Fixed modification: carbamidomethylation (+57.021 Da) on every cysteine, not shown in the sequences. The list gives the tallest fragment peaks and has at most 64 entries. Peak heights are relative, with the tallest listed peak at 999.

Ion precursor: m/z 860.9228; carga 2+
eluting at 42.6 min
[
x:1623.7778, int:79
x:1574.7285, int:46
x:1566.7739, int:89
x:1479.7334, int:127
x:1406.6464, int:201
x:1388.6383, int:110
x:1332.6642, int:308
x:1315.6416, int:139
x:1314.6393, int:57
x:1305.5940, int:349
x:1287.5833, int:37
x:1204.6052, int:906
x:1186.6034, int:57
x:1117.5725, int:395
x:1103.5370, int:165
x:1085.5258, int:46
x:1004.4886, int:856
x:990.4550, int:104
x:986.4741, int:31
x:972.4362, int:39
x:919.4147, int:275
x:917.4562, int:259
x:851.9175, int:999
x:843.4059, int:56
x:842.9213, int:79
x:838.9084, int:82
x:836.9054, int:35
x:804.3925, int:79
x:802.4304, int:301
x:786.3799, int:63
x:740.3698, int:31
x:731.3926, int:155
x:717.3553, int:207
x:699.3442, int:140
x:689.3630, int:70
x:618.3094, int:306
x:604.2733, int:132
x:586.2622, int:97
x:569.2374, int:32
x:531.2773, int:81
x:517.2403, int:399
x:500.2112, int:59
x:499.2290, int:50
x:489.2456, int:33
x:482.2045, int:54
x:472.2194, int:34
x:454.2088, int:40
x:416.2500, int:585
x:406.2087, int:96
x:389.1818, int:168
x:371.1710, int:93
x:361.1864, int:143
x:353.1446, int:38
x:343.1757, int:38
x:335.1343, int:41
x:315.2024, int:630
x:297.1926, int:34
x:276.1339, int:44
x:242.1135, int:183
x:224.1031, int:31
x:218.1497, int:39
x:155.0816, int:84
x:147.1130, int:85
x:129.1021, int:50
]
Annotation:
- y1 +K, 147.11
- y2 +A, 218.15
- y3 +P, 315.20
- y4 +T, 416.25
- y5 +D, 531.28
- y6 +S, 618.31
- y7 +L, 731.39
- y8 +A, 802.43
- y9 +D, 917.46
- y10 +S, 1004.49
- y11 +L, 1117.57
- y12 +S, 1204.61
- y13 +Q, 1332.66
- y14 +F, 1479.73
- y14^2+, 740.37
- y15 +S, 1566.77
- y16 +G, 1623.78
- b2 +PG, 155.08
- b3 +S, 242.11
- b4 +F, 389.18
- b5 +Q, 517.24
- b6 +S, 604.27
- b7 +L, 717.36
- b8 +S, 804.39
- b9 +D, 919.41
- b10 +A, 990.46
- b11 +L, 1103.54
- b13 +SD, 1305.59
- b14 +T, 1406.65
- b16 +PA, 1574.73
- y1-H2O, 129.10
- y3-H2O, 297.19
- y10-H2O, 986.47
- y12-H2O, 1186.60
- y13-NH3, 1315.64
- b3-H2O, 224.10
- b4-H2O, 371.17
- b5-H2O, 499.23
- b5-NH3, 500.21
- b6-H2O, 586.26
- b7-H2O, 699.34
- b8-H2O, 786.38
- b10-H2O, 972.44
- b11-H2O, 1085.53
- b13-H2O, 1287.58
- b14-H2O, 1388.64
- a4, 361.19
- a5, 489.25
- a7, 689.36
- precursor-H2O^2+, 851.92
- FQ internal, 276.13
Candidate sequences:
  PGSFQSLSDALSDTPAK (prob. 0.99)
Modified residues: none; Elemental formula: C74H117N19O28; Theoretical neutral mass: 1719.8315 Da; Mass error: -0.3 ppm; Backbone bonds with an ion: 16 of 16; Neutral mass: 1719.831 Da; Stretches of unproven order: none

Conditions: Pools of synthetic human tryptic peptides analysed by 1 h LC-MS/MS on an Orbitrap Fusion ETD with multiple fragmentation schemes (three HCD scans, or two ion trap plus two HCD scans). The sample: run type: standard. Fragmentation by HCD. Origin: chemical peptide synthesis.